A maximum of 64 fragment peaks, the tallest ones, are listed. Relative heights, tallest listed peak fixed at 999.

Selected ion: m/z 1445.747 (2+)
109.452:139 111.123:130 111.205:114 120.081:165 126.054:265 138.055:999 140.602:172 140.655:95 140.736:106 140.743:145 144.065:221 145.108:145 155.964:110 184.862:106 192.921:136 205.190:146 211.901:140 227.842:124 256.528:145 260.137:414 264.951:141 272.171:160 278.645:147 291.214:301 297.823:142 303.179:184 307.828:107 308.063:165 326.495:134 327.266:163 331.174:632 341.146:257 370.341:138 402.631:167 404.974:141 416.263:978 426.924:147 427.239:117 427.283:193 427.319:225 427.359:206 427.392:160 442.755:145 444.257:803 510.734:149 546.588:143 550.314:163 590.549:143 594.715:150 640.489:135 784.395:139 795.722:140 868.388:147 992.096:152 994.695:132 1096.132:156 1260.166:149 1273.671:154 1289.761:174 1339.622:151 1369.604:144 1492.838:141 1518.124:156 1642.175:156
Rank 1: (+144.10)-DAIPENLPPLTADFAEDK(+144.10)DVC(+57.02)K(+144.10)
Assignment confidence: probable
Competing matches: none
Modifications: an iTRAQ 4-plex tag on the N-terminus, an iTRAQ 4-plex tag on K18, carbamidomethylation on C21 and an iTRAQ 4-plex tag on K22; Chemical formula: C119[13C]9H204N29[15N]3O41S; Theoretical neutral mass: 2889.4795 Da; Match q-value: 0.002; Protein match: Albumin (ALB, P02769); Position in protein: 319-340; Taxon: Bos taurus; Precursor neutral mass: 2889.479 Da
Peak annotations: 120.08 [imm(F)], 145.11 [cleaved tag], 260.14 [b1], 291.21 [y1], 303.18 [a2], 331.17 [b2], 341.15 [PEN internal], 416.26 [a3], 444.26 [b3], 550.31 [y3], 784.40 [b6]

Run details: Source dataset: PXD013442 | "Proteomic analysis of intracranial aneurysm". The biological source of the sample is Homo sapiens. Pooled tissue disrupted in liquid nitrogen, lysed in 0.5% SDS/100 mM TEAB, BCA assay; serum pooled and depleted with MARS-14 column; iTRAQ labelling; LC-MS/MS on LTQ Orbitrap. Sample conditions: material: brain vessel tissue; groups in itraq mix: control and three intracranial aneurysm subgroups (pooled). The proteins were cleaved with trypsin. The peptide ions were fragmented by HCD; the mass spectrometer was LTQ Orbitrap.